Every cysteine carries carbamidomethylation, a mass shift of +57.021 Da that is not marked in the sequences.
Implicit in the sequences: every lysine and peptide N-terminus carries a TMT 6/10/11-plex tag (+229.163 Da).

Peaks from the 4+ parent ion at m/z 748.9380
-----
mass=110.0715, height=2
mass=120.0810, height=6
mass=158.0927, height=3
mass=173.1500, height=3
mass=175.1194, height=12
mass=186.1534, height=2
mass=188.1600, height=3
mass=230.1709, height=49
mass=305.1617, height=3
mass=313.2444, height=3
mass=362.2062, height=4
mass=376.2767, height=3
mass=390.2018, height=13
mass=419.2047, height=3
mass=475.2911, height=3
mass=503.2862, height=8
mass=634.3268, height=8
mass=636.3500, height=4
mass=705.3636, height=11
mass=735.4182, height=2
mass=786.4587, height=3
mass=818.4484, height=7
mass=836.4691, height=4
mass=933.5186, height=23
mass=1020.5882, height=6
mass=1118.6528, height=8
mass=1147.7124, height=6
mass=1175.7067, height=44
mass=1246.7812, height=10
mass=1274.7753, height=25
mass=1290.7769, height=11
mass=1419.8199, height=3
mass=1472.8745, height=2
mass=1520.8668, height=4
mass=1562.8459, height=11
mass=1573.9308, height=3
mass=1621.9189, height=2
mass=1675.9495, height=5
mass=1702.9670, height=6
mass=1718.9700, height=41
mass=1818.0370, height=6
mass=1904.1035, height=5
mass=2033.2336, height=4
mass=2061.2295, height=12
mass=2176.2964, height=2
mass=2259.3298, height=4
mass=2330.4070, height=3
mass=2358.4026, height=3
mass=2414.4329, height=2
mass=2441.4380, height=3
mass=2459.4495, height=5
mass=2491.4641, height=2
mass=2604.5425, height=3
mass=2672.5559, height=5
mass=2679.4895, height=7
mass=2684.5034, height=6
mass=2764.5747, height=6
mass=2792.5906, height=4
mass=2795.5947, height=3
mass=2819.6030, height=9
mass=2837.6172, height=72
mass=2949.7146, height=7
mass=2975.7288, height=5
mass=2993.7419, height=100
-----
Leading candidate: CLMALKVPTTEKPTVTVNFR (99%)
Modifications: only the fixed ones; Molecular formula: C126[13C]12H233N30[15N]3O35S2; Theoretical neutral mass: 2991.7222 Da; Mass error: +0.2 ppm; Explained intensity: 51%; Bonds covered: 16 of 19; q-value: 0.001; Taxon: Homo sapiens; Neutral mass: 2991.723 Da
Peaks accounted for:
-----
mass=110.0715, height=2 = unassigned
mass=120.0810, height=6 = Imm-F
mass=158.0927, height=3 = y1-NH3
mass=173.1500, height=3 = unassigned
mass=175.1194, height=12 = y1
mass=186.1534, height=2 = unassigned
mass=188.1600, height=3 = unassigned
mass=230.1709, height=49 = whole tag
mass=305.1617, height=3 = y2-NH3
mass=313.2444, height=3 = unassigned
mass=362.2062, height=4 = a1
mass=376.2767, height=3 = unassigned
mass=390.2018, height=13 = b1
mass=419.2047, height=3 = y3-NH3
mass=475.2911, height=3 = a2
mass=503.2862, height=8 = b2
mass=634.3268, height=8 = b3
mass=636.3500, height=4 = y5
mass=705.3636, height=11 = b4
mass=735.4182, height=2 = y6
mass=786.4587, height=3 = int. PTTEK
mass=818.4484, height=7 = b5
mass=836.4691, height=4 = y7
mass=933.5186, height=23 = y8
mass=1020.5882, height=6 = unassigned
mass=1118.6528, height=8 = unassigned
mass=1147.7124, height=6 = a6
mass=1175.7067, height=44 = b6
mass=1246.7812, height=10 = a7
mass=1274.7753, height=25 = b7
mass=1290.7769, height=11 = y9
mass=1419.8199, height=3 = y10
mass=1472.8745, height=2 = b9
mass=1520.8668, height=4 = y11
mass=1562.8459, height=11 = unassigned
mass=1573.9308, height=3 = b10
mass=1621.9189, height=2 = y12
mass=1675.9495, height=5 = unassigned
mass=1702.9670, height=6 = b11
mass=1718.9700, height=41 = y13
mass=1818.0370, height=6 = y14
mass=1904.1035, height=5 = unassigned
mass=2033.2336, height=4 = unassigned
mass=2061.2295, height=12 = unassigned
mass=2176.2964, height=2 = unassigned
mass=2259.3298, height=4 = unassigned
mass=2330.4070, height=3 = unassigned
mass=2358.4026, height=3 = unassigned
mass=2414.4329, height=2 = unassigned
mass=2441.4380, height=3 = b16-NH3
mass=2459.4495, height=5 = unassigned
mass=2491.4641, height=2 = unassigned
mass=2604.5425, height=3 = unassigned
mass=2672.5559, height=5 = unassigned
mass=2679.4895, height=7 = unassigned
mass=2684.5034, height=6 = unassigned
mass=2764.5747, height=6 = unassigned
mass=2792.5906, height=4 = unassigned
mass=2795.5947, height=3 = unassigned
mass=2819.6030, height=9 = unassigned
mass=2837.6172, height=72 = unassigned
mass=2949.7146, height=7 = unassigned
mass=2975.7288, height=5 = unassigned
mass=2993.7419, height=100 = unassigned
-----

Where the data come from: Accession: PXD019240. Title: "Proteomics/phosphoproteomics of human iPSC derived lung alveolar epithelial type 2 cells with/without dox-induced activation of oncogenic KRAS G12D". Species sampled: Homo sapiens. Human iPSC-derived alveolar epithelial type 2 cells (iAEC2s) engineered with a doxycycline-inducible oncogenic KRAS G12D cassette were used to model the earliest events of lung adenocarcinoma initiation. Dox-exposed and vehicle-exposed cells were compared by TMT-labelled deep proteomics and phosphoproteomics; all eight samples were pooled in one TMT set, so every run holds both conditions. Sample details: strain: iPSC line with NKX2-1 GFP and SFTPC tdTomato reporters; material: iPSC-derived alveolar epithelial type 2 cells; genotype: doxycycline-inducible KRAS G12D in AAVS1; extract: whole proteome; tmt mix: doxycycline vs vehicle. Cleaved with trypsin. Mass spectrometer used: Q Exactive HF-X. Fragment peaks have been charge-reduced to 1+ wherever their charge could be determined.